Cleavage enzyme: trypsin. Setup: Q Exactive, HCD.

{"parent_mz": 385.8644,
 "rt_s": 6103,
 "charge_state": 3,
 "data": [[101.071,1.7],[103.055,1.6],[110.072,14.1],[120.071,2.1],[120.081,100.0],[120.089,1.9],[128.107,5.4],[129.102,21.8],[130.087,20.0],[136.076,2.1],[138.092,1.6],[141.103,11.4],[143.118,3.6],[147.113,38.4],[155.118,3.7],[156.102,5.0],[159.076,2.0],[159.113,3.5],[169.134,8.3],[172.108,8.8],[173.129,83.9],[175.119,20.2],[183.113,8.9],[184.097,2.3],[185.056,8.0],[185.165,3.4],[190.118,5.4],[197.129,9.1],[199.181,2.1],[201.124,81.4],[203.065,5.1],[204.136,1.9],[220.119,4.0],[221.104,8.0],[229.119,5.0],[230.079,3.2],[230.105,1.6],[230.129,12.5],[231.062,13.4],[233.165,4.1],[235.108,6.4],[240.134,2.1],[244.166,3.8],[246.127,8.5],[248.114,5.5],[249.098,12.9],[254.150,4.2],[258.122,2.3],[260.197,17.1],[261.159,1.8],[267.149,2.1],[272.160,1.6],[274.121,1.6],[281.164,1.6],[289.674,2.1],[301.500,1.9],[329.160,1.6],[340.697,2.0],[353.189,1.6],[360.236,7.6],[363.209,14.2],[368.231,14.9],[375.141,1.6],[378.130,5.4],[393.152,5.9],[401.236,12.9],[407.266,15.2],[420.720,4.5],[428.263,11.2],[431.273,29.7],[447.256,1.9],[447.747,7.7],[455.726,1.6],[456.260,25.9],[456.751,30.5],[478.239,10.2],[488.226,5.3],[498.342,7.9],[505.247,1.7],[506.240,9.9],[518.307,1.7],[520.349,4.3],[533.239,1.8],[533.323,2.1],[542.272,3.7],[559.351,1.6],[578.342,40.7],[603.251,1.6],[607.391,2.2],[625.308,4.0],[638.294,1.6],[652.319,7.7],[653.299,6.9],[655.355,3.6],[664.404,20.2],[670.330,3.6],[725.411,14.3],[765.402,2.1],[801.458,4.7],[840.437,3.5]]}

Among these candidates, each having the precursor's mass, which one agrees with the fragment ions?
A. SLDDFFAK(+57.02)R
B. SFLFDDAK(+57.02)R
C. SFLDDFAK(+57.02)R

The peptide is SLDDFFAK(+57.02)R (A). b and y ions with a match: 11 for A, 4 for B and 6 for C.

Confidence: 0.90
Annotated peaks: Imm-F (120.081) | y2-NH3(2+) (172.108) | a2 (173.129) | y1 (175.119) | b2-H2O (183.113) | b2 (201.124) | internal-DD-CO (203.065) | internal-LD (229.119) | internal-DD (231.062) | y4-NH3(2+) (281.164) | y4(2+) (289.674) | y2 (360.236) | y5(2+) (363.209) | internal-DDF (378.130) | y6(2+) (420.720) | y3 (431.273) | y7(2+) (478.239) | y4 (578.342) | y5 (725.411) | y6 (840.437)